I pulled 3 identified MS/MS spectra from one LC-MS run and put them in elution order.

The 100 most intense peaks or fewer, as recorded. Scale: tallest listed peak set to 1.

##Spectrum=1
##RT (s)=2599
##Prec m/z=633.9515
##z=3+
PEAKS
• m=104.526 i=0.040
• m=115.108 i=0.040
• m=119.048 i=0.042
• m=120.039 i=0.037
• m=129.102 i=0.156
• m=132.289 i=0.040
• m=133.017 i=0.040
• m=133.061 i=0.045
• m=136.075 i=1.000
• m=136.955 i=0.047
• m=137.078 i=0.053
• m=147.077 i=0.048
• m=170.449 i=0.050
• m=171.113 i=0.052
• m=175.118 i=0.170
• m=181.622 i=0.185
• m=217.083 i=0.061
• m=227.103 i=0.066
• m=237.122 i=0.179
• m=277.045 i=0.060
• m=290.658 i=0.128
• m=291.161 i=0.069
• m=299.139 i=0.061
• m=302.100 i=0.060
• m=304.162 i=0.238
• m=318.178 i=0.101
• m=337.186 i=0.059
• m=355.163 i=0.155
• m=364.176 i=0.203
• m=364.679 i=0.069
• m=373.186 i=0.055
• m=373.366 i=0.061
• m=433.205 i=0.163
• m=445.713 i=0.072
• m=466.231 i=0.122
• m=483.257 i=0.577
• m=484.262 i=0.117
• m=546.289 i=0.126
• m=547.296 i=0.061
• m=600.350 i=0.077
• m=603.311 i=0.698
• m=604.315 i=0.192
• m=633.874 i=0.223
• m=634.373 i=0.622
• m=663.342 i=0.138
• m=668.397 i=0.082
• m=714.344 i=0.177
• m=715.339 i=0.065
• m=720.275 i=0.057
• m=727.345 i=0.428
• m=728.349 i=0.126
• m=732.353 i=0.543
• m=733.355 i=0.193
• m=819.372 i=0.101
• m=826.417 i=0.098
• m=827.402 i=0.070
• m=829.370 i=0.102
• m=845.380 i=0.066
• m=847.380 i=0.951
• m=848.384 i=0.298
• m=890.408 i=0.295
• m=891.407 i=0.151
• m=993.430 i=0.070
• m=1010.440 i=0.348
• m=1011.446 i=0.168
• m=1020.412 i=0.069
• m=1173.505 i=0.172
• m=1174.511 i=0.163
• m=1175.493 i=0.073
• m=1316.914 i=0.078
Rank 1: KPEQPM(+15.99)YYDEGLEER (near certain, 99%)
Molecular formula: C82H122N20O30S
Fragment ions:
- 136.075: imm. Y
- 137.078: imm. Y M+1
- 171.113: int. GL
- 175.118: y1+
- 227.103: int. PE
- 290.658: b5++
- 291.161: b5++ M+1
- 302.100: int. DEG
- 304.162: y2+
- 337.186: b3-H2O+
- 355.163: int. PEQ
- 364.176: b6++
- 364.679: b6++ M+1
- 433.205: y3+
- 466.231: b4-NH3+
- 483.257: b4+
- 484.262: b4+ M+1
- 546.289: y4+
- 547.296: y4+ M+1
- 603.311: y5+
- 604.315: y5+ M+1
- 663.342: b6-CH4SO+
- 714.344: y6-H2O+
- 727.345: b6+
- 728.349: b6+ M+1
- 732.353: y6+
- 733.355: y6+ M+1
- 829.370: y7-H2O+
- 847.380: y7+
- 848.384: y7+ M+1
- 890.408: b7+
- 891.407: b7+ M+1
- 1010.440: y8+
- 1011.446: y8+ M+1
- 1173.505: y9+
- 1174.511: y9+ M+1

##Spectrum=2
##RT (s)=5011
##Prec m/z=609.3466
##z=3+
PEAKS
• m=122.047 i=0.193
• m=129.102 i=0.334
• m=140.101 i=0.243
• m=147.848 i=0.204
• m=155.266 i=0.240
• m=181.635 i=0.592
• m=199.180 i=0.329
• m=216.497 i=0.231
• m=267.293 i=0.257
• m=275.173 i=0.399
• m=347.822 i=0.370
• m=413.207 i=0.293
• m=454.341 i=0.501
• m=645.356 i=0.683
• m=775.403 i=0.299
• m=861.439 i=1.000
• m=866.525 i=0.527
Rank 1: ILKVPISDVSEGLAEGAK (very likely, 90%)
Molecular formula: C81H140N20O27; Species: Arabidopsis thaliana
Fragment ions:
- 129.102: y1-H2O+
- 199.180: a2+
- 275.173: y3+
- 413.207: int. PISD
- 454.341: b4+
- 645.356: y7+
- 861.439: y9+
- 866.525: b8+

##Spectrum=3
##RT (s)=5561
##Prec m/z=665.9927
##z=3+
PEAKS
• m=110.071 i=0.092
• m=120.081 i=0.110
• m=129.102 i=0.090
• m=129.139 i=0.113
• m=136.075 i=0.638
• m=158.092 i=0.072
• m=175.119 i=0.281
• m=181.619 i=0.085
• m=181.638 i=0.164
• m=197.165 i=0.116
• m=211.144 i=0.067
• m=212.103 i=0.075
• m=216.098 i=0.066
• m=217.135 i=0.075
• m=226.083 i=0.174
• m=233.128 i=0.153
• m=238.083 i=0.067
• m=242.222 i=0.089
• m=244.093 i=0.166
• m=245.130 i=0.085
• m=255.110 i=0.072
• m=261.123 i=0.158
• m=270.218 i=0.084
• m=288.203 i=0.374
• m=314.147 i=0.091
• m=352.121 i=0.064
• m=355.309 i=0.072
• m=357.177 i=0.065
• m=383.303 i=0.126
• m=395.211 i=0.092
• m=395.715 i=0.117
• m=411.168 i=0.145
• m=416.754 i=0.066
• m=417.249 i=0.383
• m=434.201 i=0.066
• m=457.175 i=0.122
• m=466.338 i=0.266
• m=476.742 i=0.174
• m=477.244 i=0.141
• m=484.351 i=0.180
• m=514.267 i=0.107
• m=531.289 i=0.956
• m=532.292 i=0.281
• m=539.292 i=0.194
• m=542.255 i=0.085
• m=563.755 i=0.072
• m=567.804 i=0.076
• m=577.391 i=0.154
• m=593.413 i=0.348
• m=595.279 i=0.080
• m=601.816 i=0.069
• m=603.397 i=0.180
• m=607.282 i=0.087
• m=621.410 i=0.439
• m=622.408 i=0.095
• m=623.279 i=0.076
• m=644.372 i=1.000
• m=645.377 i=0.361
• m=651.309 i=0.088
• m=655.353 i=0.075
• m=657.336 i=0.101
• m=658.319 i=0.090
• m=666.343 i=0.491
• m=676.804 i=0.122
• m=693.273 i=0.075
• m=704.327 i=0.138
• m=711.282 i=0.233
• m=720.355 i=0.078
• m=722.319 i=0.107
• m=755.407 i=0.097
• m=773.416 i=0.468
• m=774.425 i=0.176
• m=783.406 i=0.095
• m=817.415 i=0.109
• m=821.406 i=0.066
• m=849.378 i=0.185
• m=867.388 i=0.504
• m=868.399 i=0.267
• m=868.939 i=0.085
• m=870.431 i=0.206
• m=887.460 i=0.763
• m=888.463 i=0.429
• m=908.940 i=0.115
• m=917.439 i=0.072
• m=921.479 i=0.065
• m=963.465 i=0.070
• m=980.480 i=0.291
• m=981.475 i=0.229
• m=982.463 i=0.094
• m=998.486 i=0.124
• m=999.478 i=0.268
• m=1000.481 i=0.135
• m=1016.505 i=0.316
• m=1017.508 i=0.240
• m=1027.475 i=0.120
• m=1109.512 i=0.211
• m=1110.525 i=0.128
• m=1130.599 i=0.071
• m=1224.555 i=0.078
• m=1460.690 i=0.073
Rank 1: YPFKDSEIENELNELR (near certain, 99%)
Molecular formula: C88H134N22O31
Fragment ions:
- 120.081: imm. F
- 136.075: imm. Y
- 158.092: y1-NH3+
- 175.119: y1+
- 216.098: int. EN-CO
- 217.135: int. PF-CO
- 226.083: int. EN-H2O
- 233.128: a2+
- 244.093: int. EN
- 245.130: int. PF
- 261.123: b2+
- 288.203: y2+
- 357.177: int. IEN
- 417.249: y3+
- 434.201: b7++
- 514.267: y4-NH3+
- 531.289: y4+
- 532.292: y4+ M+1
- 644.372: y5+
- 645.377: y5+ M+1
- 651.309: b5+
- 676.804: b11++
- 704.327: int. PFKDSE
- 755.407: y6-H2O+
- 773.416: y6+
- 774.425: y6+ M+1
- 849.378: b7-H2O+
- 867.388: b7+
- 870.431: y7-NH3+
- 887.460: y7+
- 888.463: y7+ M+1
- 980.480: b8+
- 981.475: b8+ M+1
- 998.486: y8-H2O+
- 999.478: y8-NH3+
- 1000.481: y8-NH3+ M+1
- 1016.505: y8+
- 1017.508: y8+ M+1
- 1109.512: b9+
- 1110.525: b9+ M+1
- 1460.690: y12+

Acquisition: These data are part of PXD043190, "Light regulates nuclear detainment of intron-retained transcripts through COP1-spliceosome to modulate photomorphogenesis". The sample was sourced from Arabidopsis thaliana. The proteins underwent trypsin digestion. Instrument = Orbitrap Fusion; fragmentation = HCD.